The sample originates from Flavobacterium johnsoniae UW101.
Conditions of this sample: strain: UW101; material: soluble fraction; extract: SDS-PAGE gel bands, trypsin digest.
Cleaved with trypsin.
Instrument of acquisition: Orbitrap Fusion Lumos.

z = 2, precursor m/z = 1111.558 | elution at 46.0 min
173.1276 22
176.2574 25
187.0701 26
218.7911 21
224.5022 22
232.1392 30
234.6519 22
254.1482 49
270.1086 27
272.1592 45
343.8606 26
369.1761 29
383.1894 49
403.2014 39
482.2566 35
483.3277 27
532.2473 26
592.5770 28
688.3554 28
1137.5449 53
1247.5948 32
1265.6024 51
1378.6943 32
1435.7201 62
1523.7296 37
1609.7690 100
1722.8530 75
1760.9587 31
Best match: EGITVLSSGLQYEVLTEGNGR
Match confidence: 0.99
Mods: none | Theoretical neutral mass: 2221.1226 Da | Explained intensity: 62% | Cleavages seen: 10 of 20 | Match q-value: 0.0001 | Source protein: Peptidyl-prolyl cis-trans isomerase (Fjoh_3911, A5FCZ3) | Observed mass: 2221.101 Da
Fragment annotation: 187.0701 b2, 232.1392 y2, 272.1592 a3, 383.1894 b4-H2O, 403.2014 y4, 482.2566 b5-H2O, 532.2473 y5, 1137.5449 y10, 1247.5948 y11-H2O, 1265.6024 y11, 1378.6943 y12, 1435.7201 y13, 1609.7690 y15, 1722.8530 y16